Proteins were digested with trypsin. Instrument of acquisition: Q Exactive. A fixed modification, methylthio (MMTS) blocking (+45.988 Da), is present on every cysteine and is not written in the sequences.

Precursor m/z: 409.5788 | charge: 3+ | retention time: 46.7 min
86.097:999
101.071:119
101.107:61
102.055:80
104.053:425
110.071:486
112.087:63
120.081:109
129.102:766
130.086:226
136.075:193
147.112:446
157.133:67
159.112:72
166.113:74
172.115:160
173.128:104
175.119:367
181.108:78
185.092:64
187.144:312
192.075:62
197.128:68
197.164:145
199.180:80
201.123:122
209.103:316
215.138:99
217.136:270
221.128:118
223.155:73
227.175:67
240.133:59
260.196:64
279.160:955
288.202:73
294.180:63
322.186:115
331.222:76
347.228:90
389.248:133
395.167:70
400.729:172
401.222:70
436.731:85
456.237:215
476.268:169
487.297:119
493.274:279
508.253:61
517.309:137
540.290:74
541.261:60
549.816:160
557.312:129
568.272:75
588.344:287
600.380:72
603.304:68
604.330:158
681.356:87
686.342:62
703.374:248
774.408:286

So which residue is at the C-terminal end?
Arginine [R].

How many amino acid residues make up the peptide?
Length: 10 residues.

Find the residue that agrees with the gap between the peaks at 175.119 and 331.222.
Difference 156.103, in line with arginine (R) (residue mass 156.101).

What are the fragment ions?
m/z 175.119: y1+ +R
m/z 331.222: y2+ +R
m/z 166.113: y2++
m/z 557.312: y4+ +PE
m/z 279.160: y4++
m/z 436.731: y7++ +TVD
m/z 493.274: y8++ +L
m/z 549.816: y9++ +I
m/z 540.290: y4-NH3+
m/z 101.107: a1+
m/z 86.097: L/I immonium
m/z 102.055: E immonium
m/z 112.087: R-NH3 immonium

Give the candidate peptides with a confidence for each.
KILTVDPERR, probability 0.99

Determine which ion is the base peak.
m/z 86.097 is due to L/I immonium, that is, the immonium ion of leucine or isoleucine.